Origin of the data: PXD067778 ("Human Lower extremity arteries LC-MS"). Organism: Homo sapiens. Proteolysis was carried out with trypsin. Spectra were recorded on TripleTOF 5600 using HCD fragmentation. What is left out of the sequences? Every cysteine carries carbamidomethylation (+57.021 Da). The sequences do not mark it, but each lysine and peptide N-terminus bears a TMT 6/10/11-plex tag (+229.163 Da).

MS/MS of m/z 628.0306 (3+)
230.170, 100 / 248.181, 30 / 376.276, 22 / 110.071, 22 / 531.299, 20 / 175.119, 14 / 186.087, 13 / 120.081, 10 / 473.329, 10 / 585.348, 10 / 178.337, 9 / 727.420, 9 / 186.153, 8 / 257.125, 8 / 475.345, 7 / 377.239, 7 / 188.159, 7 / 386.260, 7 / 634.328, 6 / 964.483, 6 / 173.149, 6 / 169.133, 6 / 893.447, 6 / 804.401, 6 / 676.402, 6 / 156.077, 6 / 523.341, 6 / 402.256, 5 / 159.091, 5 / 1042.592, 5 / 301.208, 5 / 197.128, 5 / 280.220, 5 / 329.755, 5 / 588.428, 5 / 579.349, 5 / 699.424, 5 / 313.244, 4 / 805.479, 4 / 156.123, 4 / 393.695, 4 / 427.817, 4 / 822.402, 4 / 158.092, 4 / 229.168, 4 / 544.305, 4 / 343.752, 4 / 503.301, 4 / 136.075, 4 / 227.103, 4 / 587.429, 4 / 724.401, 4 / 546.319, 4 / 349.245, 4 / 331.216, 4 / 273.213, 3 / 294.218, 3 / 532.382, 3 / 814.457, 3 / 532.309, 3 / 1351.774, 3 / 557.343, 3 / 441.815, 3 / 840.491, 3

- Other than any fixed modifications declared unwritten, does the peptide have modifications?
  No, none.

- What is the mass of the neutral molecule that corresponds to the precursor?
  1881.070 Da, from (m/z − 1.00728) × 3.

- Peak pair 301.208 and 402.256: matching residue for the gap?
  The peaks are 101.048 apart, matching threonine (T) with residue mass 101.048.

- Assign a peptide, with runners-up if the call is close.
  ATEPVIAFYEKR
Chance of being right: 99%

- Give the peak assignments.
  y1+: 175.119
y2+: 532.382
y3++: 331.216
y6+: 1042.592
y9++: 676.402
b1+: 301.208
b2+: 402.256
b3+: 531.299
b5+: 727.420
y1-NH3+: 158.092
a1+: 273.213
a3+: 503.301
a5+: 699.424
imm(F): 120.081
imm(Y): 136.075
intact tag: 230.170
Looks chimeric with: STSESTAALGCLVK/3 at m/z 628.02, with y1+ 376.276, y2+ 475.345, y3+ 588.428, b4+ 634.328, y5+ 805.479, b6+ 822.402, b7+ 893.447, b8+ 964.483